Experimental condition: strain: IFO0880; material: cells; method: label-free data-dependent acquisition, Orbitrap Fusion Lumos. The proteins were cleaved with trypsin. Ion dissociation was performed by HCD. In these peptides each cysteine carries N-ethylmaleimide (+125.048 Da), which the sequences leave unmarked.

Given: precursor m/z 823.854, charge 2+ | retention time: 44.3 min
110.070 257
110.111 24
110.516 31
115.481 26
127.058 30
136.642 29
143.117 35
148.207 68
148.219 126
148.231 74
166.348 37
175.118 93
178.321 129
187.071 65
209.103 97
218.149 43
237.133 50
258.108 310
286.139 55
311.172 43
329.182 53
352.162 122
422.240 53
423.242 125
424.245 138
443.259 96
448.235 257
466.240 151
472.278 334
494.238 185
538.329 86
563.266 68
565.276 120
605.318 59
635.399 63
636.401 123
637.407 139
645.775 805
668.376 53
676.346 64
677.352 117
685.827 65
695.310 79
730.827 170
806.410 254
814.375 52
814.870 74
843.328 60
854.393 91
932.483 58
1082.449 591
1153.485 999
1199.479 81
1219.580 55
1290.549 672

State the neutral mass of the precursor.
First m/z − 1.00728, then × 2: 1645.693 Da.

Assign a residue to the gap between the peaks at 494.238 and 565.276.
A difference of 71.038 is observed; it matches alanine (A), residue mass 71.037.

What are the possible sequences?
ADAVHACYQDMAAR
Confidence in the match: 99%

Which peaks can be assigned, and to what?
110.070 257 immonium H
110.111 24 ?
110.516 31 ?
115.481 26 ?
127.058 30 ?
136.642 29 ?
143.117 35 ?
148.207 68 ?
148.219 126 ?
148.231 74 ?
166.348 37 ?
175.118 93 y1
178.321 129 ?
187.071 65 b2
209.103 97 HA internal
218.149 43 ?
237.133 50 ?
258.108 310 b3
286.139 55 DAV internal
311.172 43 ?
329.182 53 ?
352.162 122 ?
422.240 53 ?
423.242 125 ?
424.245 138 ?
443.259 96 ?
448.235 257 y4
466.240 151 a5
472.278 334 ?
494.238 185 b5
538.329 86 ?
563.266 68 y5
565.276 120 b6
605.318 59 ?
635.399 63 ?
636.401 123 ?
637.407 139 ?
645.775 805 y10^2
668.376 53 ?
676.346 64 ?
677.352 117 ?
685.827 65 ?
695.310 79 y11^2
730.827 170 y12^2
806.410 254 ?
814.375 52 ?
814.870 74 p-H2O^2
843.328 60 ?
854.393 91 y7
932.483 58 ?
1082.449 591 y8
1153.485 999 y9
1199.479 81 b10
1219.580 55 ?
1290.549 672 y10

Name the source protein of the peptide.
60S ribosomal protein L20 (Rt10032_c15g5478, A0A511KM84, Rhodotorula toruloides), residues 100 to 113; the same sequence is also encoded elsewhere (other genes: 1).

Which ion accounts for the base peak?
The peak at m/z 1153.485 belongs to y9, i.e. the last 9 residues (ACYQDMAAR), charge 1+.

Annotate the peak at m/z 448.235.
The peak at m/z 448.235 belongs to y4, i.e. the last 4 residues (MAAR), charge 1+.

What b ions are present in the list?
b2, b3, b5, b6 and b10.